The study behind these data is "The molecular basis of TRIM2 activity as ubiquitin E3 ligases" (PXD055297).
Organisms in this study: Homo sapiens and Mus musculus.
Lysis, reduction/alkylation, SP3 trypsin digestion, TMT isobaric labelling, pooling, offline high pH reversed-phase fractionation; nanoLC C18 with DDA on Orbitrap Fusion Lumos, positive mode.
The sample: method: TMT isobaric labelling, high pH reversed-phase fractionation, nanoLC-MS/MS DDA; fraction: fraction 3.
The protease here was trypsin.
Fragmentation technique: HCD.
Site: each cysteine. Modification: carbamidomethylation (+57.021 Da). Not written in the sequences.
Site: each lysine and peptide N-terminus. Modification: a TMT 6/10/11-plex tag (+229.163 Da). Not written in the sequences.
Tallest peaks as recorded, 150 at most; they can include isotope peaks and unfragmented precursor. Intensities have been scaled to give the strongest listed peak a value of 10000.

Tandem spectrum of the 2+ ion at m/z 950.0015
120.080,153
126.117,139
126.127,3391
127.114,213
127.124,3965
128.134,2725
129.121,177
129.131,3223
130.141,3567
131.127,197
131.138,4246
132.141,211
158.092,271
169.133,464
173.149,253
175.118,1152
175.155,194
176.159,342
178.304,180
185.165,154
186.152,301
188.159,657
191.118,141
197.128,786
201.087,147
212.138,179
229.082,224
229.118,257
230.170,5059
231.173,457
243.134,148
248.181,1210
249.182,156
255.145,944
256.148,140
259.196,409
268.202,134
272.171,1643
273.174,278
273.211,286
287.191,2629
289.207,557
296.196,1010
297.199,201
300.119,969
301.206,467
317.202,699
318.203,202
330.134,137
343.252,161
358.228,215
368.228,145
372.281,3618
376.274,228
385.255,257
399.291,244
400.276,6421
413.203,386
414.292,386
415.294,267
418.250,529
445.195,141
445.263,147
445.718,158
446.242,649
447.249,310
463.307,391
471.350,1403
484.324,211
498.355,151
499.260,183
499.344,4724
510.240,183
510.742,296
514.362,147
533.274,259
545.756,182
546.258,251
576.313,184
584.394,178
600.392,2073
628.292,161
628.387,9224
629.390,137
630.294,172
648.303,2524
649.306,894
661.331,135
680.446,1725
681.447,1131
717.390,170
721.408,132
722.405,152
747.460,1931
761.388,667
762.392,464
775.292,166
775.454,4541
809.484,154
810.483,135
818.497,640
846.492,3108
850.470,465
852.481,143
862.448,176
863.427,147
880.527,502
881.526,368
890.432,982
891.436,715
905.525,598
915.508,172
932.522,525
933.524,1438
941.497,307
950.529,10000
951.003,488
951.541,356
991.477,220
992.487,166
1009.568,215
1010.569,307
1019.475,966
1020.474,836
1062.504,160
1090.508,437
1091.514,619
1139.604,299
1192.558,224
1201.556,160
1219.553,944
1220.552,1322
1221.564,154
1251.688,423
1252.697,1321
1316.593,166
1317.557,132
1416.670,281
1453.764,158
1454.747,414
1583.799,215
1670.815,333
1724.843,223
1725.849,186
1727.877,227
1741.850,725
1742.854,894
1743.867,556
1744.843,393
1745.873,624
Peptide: SESDLEEAEPVVIPR (firm, 99%)
Calculated monoisotopic mass: 1897.9836 Da | Error: +2.6 ppm | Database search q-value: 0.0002 | From protein: DNA topoisomerase 2-beta (Top2b, Q64511) | Location: 1330-1344 | Taxon: Mus musculus | Order not shown by the fragments: none
Peak assignments:
| m/z | ion |
|---|---|
| 126.12 | tag reporter |
| 126.13 | tag reporter |
| 127.12 | tag reporter |
| 128.13 | tag reporter |
| 129.13 | tag reporter |
| 130.14 | tag reporter |
| 131.14 | tag reporter |
| 132.14 | tag reporter iso1 |
| 158.09 | y1-NH3 |
| 175.12 | y1 |
| 230.17 | cleaved tag |
| 231.17 | cleaved tag iso1 |
| 255.15 | y2-NH3 |
| 256.15 | y2-NH3 iso1 |
| 272.17 | y2 |
| 273.17 | y2 iso1 |
| 289.21 | a1 |
| 296.20 | int PVV |
| 297.20 | int PVV iso1 |
| 317.20 | b1 |
| 318.20 | b1 iso1 |
| 368.23 | y3-NH3 |
| 385.26 | y3 |
| 418.25 | a2 |
| 445.20 | int ESDL |
| 446.24 | b2 |
| 447.25 | b2 iso1 |
| 484.32 | y4 |
| 533.27 | b3 |
| 630.29 | b4-H2O |
| 648.30 | b4 |
| 649.31 | b4 iso1 |
| 680.45 | y6 |
| 681.45 | y6 iso1 |
| 761.39 | b5 |
| 762.39 | b5 iso1 |
| 809.48 | y7 |
| 810.48 | y7 iso1 |
| 880.53 | y8 |
| 881.53 | y8 iso1 |
| 890.43 | b6 |
| 891.44 | b6 iso1 |
| 941.50 | parent-NH3(2+) |
| 991.48 | a7 |
| 992.49 | a7 iso1 |
| 1009.57 | y9 |
| 1019.48 | b7 |
| 1020.47 | b7 iso1 |
| 1090.51 | b8 |
| 1201.56 | b9-H2O |
| 1219.55 | b9 |
| 1220.55 | b9 iso1 |
| 1221.56 | b9 iso2 |
| 1251.69 | y11 |
| 1316.59 | b10 |
| 1453.76 | y13 |